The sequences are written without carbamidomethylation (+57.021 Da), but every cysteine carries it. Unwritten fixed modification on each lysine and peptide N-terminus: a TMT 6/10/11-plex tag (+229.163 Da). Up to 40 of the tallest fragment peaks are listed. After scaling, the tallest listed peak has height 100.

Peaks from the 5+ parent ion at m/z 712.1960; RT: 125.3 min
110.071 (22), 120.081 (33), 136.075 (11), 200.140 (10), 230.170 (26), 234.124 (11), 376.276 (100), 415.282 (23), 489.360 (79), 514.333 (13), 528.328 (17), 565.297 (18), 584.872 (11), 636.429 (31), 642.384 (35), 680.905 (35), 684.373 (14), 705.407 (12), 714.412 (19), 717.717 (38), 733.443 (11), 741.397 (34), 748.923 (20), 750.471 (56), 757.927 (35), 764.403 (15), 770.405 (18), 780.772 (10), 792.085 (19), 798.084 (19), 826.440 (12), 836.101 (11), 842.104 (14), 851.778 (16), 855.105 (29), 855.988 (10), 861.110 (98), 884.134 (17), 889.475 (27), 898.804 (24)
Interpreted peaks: 110.07 (H immonium), 120.08 (F immonium), 230.17 (whole tag), 376.28 (y1), 415.28 (b3^2), 489.36 (y2), 528.33 (b5^2), 584.87 (b6^2), 636.43 (y3), 642.38 (b7^2), 705.41 (b9-18^2), 714.41 (b9^2), 717.72 (b16^3), 733.44 (y4-17), 741.40 (b17^3), 748.92 (b10-18^2), 750.47 (y4), 757.93 (b10^2), 770.41 (b18^3), 842.10 (b20^3), 855.99 (b12^2), 861.11 (b21^3), 898.80 (b22^3)
Peptide: KIEPELDGSSPVTSHDASTNGLINFIK (99%)
Chemical formula: C149[13C]12H261N36[15N]3O50 | Calculated mass: 3555.9393 Da | Explained intensity: 73% | Bond coverage: 17 of 26 | Neutral mass: 3555.944 Da | Order taken from the database: K1-E3, P4-E5, G8-S9, P11-V12, T13-D16, T19-N20

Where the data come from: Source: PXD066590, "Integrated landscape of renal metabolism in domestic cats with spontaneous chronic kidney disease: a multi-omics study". The sample was prepared from Felis catus. Recorded for this sample: material: kidney medulla. Proteins were subjected to digestion with trypsin. The mass spectrometer was Orbitrap Fusion Lumos.